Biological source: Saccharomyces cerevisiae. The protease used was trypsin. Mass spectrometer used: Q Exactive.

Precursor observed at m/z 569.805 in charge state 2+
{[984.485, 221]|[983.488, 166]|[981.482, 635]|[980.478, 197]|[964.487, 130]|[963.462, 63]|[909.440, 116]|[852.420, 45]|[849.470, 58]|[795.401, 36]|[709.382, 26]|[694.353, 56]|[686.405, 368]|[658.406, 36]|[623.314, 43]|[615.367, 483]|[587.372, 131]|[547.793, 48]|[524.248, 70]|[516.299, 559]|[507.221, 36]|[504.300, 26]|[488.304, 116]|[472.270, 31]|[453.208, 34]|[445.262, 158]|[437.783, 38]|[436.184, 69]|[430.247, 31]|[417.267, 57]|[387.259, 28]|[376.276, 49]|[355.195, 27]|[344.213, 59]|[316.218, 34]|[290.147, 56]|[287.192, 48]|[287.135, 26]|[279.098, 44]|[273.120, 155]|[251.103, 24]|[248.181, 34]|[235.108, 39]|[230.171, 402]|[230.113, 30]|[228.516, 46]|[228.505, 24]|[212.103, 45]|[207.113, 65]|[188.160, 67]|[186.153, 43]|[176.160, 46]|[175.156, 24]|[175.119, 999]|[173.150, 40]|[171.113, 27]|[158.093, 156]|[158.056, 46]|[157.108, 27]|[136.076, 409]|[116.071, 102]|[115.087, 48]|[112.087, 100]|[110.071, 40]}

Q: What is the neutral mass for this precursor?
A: Computed: 1137.595 Da. Method: (m/z − 1.00728) × 2.

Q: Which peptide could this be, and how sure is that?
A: (+229.16)-GGTAVAYDR
Confidence: 99%
Runners-up: none in contention

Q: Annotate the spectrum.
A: 112.087 [imm(R-NH3)] | 136.076 [imm(Y)] | 157.108 [y1-H2O+] | 158.093 [y1-NH3+] | 171.113 [internal-AV] | 175.119 [y1+] | 207.113 [internal-AY-CO] | 212.103 [internal-GTA-H2O] | 230.113 [internal-GTA] | 230.171 [whole tag] | 235.108 [internal-AY] | 251.103 [internal-YD-CO] | 273.120 [y2-NH3+] | 279.098 [internal-YD] | 287.192 [b1+] | 290.147 [y2+] | 316.218 [a2+] | 344.213 [b2+] | 417.267 [a3+] | 436.184 [y3-NH3+] | 445.262 [b3+] | 453.208 [y3+] | 488.304 [a4+] | 507.221 [y4-NH3+] | 516.299 [b4+] | 524.248 [y4+] | 587.372 [a5+] | 615.367 [b5+] | 623.314 [y5+] | 658.406 [a6+] | 686.405 [b6+] | 694.353 [y6+] | 795.401 [y7+] | 849.470 [b7+] | 852.420 [y8+] | 964.487 [b8+]

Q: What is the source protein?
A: ATP-dependent 6-phosphofructokinase subunit beta (PFK2, P16862), residues 485 to 493.

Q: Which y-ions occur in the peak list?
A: y1, y2, y3, y4, y5, y6, y7 and y8.